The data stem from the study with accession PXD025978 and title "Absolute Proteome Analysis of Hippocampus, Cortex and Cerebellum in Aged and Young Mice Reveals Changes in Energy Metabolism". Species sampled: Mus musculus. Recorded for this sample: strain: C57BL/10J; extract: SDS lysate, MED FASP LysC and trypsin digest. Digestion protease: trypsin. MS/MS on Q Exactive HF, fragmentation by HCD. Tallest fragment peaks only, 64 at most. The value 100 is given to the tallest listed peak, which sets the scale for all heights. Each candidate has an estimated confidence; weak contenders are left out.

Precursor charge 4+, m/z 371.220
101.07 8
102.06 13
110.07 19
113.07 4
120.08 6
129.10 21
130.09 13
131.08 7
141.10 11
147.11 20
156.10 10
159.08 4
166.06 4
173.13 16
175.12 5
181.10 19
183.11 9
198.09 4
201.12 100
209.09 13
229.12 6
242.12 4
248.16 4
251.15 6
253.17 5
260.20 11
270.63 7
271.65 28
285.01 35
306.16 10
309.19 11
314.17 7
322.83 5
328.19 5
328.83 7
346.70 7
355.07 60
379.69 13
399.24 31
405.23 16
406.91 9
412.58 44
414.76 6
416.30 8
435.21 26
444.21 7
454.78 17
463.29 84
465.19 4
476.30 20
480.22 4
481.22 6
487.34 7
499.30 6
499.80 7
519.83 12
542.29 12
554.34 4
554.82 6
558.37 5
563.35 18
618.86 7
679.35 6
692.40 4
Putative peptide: DIQSLPRNAALRK
Match confidence: high
Monoisotopic mass: 1480.8474 Da; Residues whose order the peaks leave open: D1-I2, R7-N8, L11-R12
Marked peaks: 101.07: imm(Q); 129.10: y1-H2O; 130.09: y1-NH3; 147.11: y1; 201.12: a2; 229.12: b2; 309.19: y8³⁺; 414.76: y7²⁺; 416.30: y3; 444.21: b4; 454.78: y8-NH3²⁺; 463.29: y8²⁺; 487.34: y4; 519.83: y9²⁺; 554.34: y10-H2O²⁺; 558.37: y5; 563.35: y10²⁺; 618.86: y11-NH3²⁺